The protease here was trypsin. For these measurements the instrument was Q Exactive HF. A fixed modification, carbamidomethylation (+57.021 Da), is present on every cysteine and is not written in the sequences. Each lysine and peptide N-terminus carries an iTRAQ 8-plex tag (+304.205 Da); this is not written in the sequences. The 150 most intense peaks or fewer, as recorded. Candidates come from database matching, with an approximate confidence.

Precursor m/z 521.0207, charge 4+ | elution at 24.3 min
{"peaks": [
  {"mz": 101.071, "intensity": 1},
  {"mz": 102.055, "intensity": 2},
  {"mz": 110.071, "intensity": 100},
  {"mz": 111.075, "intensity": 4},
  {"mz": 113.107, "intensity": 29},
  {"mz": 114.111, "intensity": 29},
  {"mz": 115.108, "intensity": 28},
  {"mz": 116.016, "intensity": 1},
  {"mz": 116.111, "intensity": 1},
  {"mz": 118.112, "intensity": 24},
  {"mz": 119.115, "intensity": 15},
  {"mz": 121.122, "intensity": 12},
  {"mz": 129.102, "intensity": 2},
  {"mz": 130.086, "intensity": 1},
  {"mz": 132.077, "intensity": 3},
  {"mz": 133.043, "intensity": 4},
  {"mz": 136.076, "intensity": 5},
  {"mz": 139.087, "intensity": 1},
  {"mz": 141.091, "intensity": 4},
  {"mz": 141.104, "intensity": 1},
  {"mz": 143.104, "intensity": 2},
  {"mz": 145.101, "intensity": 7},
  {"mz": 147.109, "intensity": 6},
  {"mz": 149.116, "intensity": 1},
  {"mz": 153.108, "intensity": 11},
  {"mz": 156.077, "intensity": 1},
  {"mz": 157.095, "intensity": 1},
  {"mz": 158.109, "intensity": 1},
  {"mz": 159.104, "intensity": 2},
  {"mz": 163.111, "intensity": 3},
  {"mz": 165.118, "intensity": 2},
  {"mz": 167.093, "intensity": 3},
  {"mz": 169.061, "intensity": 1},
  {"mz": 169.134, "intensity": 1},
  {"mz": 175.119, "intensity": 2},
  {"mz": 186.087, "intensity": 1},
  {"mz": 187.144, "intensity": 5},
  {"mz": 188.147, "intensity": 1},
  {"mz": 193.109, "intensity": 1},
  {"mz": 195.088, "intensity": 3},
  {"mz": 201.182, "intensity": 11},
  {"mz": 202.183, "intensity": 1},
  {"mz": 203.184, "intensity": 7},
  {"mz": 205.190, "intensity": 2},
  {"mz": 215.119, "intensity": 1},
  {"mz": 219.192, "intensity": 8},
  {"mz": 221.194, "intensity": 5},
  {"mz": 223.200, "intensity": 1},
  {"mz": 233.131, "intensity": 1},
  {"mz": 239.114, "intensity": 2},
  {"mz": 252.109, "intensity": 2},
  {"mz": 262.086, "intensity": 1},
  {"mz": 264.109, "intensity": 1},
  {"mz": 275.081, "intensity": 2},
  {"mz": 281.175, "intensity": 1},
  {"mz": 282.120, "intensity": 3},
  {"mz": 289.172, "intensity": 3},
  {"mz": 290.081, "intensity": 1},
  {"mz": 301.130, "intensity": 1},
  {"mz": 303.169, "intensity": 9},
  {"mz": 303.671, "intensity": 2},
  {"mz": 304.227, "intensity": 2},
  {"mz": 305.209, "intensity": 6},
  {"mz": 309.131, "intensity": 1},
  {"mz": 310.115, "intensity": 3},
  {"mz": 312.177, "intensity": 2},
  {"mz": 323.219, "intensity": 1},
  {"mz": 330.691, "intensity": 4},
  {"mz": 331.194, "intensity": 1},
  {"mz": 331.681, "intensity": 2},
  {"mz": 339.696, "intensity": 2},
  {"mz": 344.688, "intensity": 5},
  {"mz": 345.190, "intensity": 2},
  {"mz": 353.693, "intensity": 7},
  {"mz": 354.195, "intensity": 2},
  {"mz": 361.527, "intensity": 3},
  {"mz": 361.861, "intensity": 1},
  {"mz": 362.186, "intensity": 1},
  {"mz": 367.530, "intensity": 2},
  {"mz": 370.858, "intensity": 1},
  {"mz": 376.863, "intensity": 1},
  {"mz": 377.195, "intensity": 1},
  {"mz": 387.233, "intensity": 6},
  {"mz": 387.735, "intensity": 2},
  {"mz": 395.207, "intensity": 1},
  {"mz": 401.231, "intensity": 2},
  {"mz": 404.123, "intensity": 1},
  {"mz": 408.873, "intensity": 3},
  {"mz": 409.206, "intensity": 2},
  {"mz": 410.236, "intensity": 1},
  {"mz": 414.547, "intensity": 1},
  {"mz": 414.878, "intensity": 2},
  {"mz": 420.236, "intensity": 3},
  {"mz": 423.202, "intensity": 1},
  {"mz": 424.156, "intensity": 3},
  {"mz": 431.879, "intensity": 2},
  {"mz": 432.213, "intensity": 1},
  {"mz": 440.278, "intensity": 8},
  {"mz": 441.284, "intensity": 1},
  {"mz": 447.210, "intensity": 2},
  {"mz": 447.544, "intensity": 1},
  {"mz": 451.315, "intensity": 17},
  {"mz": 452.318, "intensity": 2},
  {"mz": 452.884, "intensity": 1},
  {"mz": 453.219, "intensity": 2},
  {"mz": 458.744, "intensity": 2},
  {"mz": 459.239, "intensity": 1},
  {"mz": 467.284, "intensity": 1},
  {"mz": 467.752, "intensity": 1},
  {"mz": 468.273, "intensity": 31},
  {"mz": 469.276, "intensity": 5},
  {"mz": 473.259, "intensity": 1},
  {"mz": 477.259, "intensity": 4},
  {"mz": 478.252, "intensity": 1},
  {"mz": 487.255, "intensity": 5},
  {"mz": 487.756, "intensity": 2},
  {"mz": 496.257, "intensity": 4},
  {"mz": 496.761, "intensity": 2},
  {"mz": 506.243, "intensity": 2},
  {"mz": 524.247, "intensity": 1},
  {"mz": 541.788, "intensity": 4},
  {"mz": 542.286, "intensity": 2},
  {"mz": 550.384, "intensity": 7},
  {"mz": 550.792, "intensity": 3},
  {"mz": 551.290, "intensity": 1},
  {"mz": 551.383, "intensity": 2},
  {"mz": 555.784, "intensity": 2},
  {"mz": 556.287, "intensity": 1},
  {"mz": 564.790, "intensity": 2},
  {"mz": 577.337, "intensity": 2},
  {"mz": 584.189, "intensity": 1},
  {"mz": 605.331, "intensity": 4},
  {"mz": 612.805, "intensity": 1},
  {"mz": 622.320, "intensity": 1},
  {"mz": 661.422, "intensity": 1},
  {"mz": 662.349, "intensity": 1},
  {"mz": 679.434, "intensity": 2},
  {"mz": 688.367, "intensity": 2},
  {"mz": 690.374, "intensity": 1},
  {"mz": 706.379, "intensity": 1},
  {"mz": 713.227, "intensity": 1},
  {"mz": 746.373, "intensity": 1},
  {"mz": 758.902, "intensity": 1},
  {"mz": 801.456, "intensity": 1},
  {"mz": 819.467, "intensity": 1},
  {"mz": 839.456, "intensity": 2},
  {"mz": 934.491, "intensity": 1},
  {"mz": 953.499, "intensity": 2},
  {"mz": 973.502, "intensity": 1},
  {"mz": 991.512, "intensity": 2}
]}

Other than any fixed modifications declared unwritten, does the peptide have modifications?
Yes, namely deamidation on N5.

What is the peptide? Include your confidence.
YHTIN[Deamidated]GHNCEVK [98%]

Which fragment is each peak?
* 451.315 = y1
* 550.384 = y2
* 679.434 = y3
* 839.456 = y4
* 420.236 = y4(2+)
* 953.499 = y5
* 477.259 = y5(2+)
* 459.239 = y9(3+)
* 468.273 = b1
* 605.331 = b2
* 303.169 = b2(2+)
* 706.379 = b3
* 353.693 = b3(2+)
* 819.467 = b4
* 410.236 = b4(2+)
* 934.491 = b5
* 467.752 = b5(2+)
* 991.512 = b6
* 496.257 = b6(2+)
* 564.790 = b7(2+)
* 376.863 = b7(3+)
* 414.878 = b8(3+)
* 661.422 = y3-H2O
* 688.367 = b3-H2O
* 344.688 = b3-H2O(2+)
* 801.456 = b4-H2O
* 401.231 = b4-H2O(2+)
* 458.744 = b5-H2O(2+)
* 973.502 = b6-H2O
* 487.255 = b6-H2O(2+)
* 555.784 = b7-H2O(2+)
* 612.805 = b8-H2O(2+)
* 440.278 = a1
* 577.337 = a2
* 167.093 = int. GH-CO
* 195.088 = int. GH
* 239.114 = int. HT
* 252.109 = int. HN
* 262.086 = int. CE-CO
* 275.081 = int. NC
* 290.081 = int. CE
* 309.131 = int. GHN
* 310.115 = int. N[Deamidated]GH
* 404.123 = int. NCE
* 424.156 = int. N[Deamidated]GHN
* 102.055 = immonium E
* 110.071 = immonium H
* 133.043 = immonium C(cam)
* 136.076 = immonium Y
* 305.209 = cleaved tag
* 113.107 = reporter ion
* 114.111 = reporter ion
* 115.108 = reporter ion
* 116.111 = reporter ion
* 118.112 = reporter ion
* 119.115 = reporter ion
* 121.122 = reporter ion
* 111.075 = immonium H iso1
* 303.671 = b2(2+) iso1
* 345.190 = b3-H2O(2+) iso1
* 354.195 = b3(2+) iso1
* 377.195 = b7(3+) iso1
* 441.284 = a1 iso1
* 452.318 = y1 iso1
* 469.276 = b1 iso1
* 487.756 = b6-H2O(2+) iso1
* 496.761 = b6(2+) iso1
* 551.383 = y2 iso1
* 556.287 = b7-H2O(2+) iso1

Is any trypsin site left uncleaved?
Missed sites: 0.

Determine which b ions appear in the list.
b1, b2, b3, b4, b5, b6, b7 and b8.

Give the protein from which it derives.
Heterogeneous nuclear ribonucleoprotein A3 (A0A452G2P1), residues 179 to 190 (other genes whose proteins hold it: 1).

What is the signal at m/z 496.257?
That's b6(2+) at m/z 496.257, in other words the first 6 residues (YHTING), charge 2+.